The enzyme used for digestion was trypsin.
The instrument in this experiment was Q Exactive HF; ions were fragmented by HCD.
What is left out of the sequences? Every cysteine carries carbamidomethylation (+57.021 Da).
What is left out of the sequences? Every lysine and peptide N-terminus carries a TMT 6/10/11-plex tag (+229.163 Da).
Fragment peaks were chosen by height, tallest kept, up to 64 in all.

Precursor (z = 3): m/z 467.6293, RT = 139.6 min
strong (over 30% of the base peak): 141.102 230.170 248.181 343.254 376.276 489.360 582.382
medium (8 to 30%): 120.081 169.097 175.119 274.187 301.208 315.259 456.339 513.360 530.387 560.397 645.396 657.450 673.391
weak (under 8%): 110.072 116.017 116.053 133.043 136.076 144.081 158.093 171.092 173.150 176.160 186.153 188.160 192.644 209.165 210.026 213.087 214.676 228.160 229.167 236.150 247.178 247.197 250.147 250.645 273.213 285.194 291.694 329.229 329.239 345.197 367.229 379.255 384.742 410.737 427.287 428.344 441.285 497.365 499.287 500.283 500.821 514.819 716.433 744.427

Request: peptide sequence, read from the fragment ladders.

The precursor appears at m/z 467.6293 with charge 3+; its neutral mass is 1399.866 Da.

The y ions, taken from the C-terminus, build up from water plus a proton (19.018):
y1 376.276: +357.258 = K(+229.16)
y2 489.360: +113.084 = L/I
y3 560.397: +71.037 = A
y4 657.450: +97.053 = P
Intact peptide (MH+) less the final y ion: 743.42 = residues left unassigned

b ions, from the N-terminus, starting at a proton (1.007):
b1 343.254: +342.247 = L/I with the terminal +229.16
b2 456.339: +113.085 = L/I
b3 513.360: +57.021 = G
b4 673.391: +160.031 = C(+57.02)
b5 744.427: +71.036 = A

The peptide in the match is LIGCAPAIK, at 1399.863 Da by calculation. The ladders do not distinguish L from I.

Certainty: very strong, 99%
Ions assigned: y1 = 376.276, y2 = 489.360, y3 = 560.397, y4 = 657.450, y4++ = 329.229, b1 = 343.254, b2 = 456.339, b3 = 513.360, b4 = 673.391, b5 = 744.427, a1 = 315.259, a2 = 428.344, a4 = 645.396, a5 = 716.433, imm. C(cam) = 133.043, tag ion = 230.170